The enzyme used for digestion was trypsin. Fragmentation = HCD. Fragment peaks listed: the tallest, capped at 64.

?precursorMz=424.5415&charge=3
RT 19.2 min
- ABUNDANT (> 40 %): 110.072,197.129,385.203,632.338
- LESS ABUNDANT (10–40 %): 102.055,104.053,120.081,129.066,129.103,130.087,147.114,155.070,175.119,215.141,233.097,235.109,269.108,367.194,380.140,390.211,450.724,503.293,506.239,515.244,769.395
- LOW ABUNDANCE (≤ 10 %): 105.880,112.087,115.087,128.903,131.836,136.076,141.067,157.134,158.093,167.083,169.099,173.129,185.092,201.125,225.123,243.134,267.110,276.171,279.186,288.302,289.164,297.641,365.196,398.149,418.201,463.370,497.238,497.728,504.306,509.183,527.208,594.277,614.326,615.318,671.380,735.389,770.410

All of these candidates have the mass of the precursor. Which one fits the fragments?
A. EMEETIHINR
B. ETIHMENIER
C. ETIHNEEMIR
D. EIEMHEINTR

Answer D: EIEMHEINTR. Matched ions (b and y): 2 for A, 1 for B, 1 for C and 10 for D.

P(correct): 99%
Peak identities:
ion	m/z
y5	632.34
imm(H)	110.07
y6++	385.20
a1	102.06
y8-H2O++	506.24
y4	503.29
a2	215.14
y3	390.21
y6	769.40
y1	175.12
EMH-H2O internal	380.14
MH internal	269.11
y7++	450.72
y8++	515.24
imm(M)	104.05
b2-H2O	225.12
EMH internal	398.15
y2	276.17
HE internal	267.11
y5-H2O	614.33
y5-NH3	615.32
imm(R-NH3)	112.09
y1-NH3	158.09
b2	243.13